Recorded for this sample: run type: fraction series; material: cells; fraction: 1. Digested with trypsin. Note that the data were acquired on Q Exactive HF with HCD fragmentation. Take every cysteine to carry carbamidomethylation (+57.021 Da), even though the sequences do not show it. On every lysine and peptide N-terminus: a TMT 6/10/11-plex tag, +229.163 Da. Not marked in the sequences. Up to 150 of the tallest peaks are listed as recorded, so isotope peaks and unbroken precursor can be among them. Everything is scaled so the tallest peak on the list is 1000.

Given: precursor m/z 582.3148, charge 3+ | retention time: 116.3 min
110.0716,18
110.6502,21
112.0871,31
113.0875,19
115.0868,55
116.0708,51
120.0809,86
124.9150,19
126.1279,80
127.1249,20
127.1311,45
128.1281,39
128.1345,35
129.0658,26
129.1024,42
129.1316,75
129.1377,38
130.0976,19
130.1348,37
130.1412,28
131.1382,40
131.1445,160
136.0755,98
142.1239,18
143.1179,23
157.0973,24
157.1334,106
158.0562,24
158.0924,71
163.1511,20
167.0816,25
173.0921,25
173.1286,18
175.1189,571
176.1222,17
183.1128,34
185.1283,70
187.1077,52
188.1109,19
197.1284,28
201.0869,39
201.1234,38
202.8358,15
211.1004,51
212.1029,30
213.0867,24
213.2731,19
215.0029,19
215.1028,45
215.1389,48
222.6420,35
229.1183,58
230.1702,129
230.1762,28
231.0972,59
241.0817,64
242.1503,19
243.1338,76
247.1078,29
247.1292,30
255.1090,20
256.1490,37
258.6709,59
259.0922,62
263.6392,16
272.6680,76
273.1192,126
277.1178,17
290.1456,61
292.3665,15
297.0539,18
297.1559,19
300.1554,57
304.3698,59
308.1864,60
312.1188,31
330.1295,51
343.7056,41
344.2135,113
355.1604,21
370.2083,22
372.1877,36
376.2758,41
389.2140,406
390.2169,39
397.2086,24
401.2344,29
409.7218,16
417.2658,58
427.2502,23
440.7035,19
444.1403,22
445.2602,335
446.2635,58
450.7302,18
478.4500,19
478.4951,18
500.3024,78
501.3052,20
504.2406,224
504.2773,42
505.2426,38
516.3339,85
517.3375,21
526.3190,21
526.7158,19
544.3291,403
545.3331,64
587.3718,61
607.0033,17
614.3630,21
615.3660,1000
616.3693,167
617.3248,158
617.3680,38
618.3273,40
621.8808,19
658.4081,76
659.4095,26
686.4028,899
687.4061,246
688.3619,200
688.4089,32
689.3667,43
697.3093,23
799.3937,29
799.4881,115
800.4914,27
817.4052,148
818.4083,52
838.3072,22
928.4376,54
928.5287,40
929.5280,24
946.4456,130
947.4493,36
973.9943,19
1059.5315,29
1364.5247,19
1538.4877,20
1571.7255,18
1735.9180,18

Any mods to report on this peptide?
No, none to report.

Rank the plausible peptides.
NTVAAIEEALDVDR [near certain]

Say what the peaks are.
112.0871 imm R-NH3
126.1279 reporter ion
127.1249 reporter ion
127.1311 reporter ion
128.1281 reporter ion
128.1345 reporter ion
129.1316 reporter ion
129.1377 reporter ion
130.1348 reporter ion
130.1412 reporter ion
131.1382 reporter ion
131.1445 reporter ion
157.1334 internal AI-CO
158.0924 y(1)-NH3
173.0921 internal EA-CO
173.1286 internal TV-CO
175.1189 y(1)
176.1222 y(1) 13C
183.1128 internal TV-H2O
185.1283 internal AI
187.1077 internal DV-CO
201.0869 internal EA
201.1234 internal TV
215.1028 internal DV
215.1389 internal IE-CO
229.1183 internal LD
230.1702 whole tag
231.0972 internal EE-CO
241.0817 internal EE-H2O
242.1503 internal VAA
243.1338 internal IE
259.0922 internal EE
273.1192 y(2)-NH3
290.1456 y(2)
300.1554 internal ALD
312.1188 internal EEA-H2O
330.1295 internal EEA
344.2135 b(1)
372.1877 y(3)-NH3
389.2140 y(3)
390.2169 y(3) 13C
417.2658 a(2)
427.2502 b(2)-H2O
445.2602 b(2)
446.2635 b(2) 13C
504.2406 y(4)
505.2426 y(4) 13C
516.3339 a(3)
517.3375 a(3) 13C
526.3190 b(3)-H2O
544.3291 b(3)
545.3331 b(3) 13C
587.3718 a(4)
615.3660 b(4)
616.3693 b(4) 13C
617.3248 y(5)
617.3680 b(4) 13C2
618.3273 y(5) 13C
658.4081 a(5)
659.4095 a(5) 13C
686.4028 b(5)
687.4061 b(5) 13C
688.3619 y(6)
688.4089 b(5) 13C2
689.3667 y(6) 13C
799.3937 y(7)-H2O
799.4881 b(6)
800.4914 b(6) 13C
817.4052 y(7)
818.4083 y(7) 13C
928.4376 y(8)-H2O
928.5287 b(7)
929.5280 b(7) 13C
946.4456 y(8)
947.4493 y(8) 13C
1059.5315 y(9)

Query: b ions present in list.
b1, b2, b3, b4, b5, b6 and b7.